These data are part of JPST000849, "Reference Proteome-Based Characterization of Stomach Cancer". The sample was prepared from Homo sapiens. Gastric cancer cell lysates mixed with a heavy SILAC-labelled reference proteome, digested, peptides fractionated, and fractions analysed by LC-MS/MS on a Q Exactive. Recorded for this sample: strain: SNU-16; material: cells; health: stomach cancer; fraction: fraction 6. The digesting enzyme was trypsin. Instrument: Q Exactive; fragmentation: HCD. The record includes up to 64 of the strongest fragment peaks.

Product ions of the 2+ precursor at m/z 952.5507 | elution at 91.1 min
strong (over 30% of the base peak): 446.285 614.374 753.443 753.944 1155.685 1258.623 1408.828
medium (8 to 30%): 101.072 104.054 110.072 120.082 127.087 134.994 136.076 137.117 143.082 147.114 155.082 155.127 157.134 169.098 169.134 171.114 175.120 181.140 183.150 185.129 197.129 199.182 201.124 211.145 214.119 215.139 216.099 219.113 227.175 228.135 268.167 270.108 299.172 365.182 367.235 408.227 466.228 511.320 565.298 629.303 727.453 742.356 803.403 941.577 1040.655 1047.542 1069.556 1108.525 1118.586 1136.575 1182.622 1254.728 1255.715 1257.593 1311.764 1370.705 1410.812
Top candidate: LLDGPPGVDVTLLPAPPAR(+6.02)
How sure: firm, 99%
Alternatives: none close
Theoretical neutral mass: 1903.0874 Da | Precursor neutral mass: 1903.087 Da | Residues the ladder does not order: D3-G4, T11-L12, P14-A15, P16-A18
Ions assigned:
m/z 181.140: y1
m/z 446.285: y4
m/z 614.374: y6
m/z 727.453: y7
m/z 941.577: y9
m/z 1040.655: y10
m/z 1155.685: y11
m/z 1254.728: y12
m/z 1311.764: y13
m/z 1408.828: y14
m/z 753.443: y15^2
m/z 227.175: b2
m/z 199.182: a2
m/z 270.108: int DGP
m/z 466.228: int PPGVD
m/z 565.298: int PPGVDV
m/z 753.944: y15^2 M+1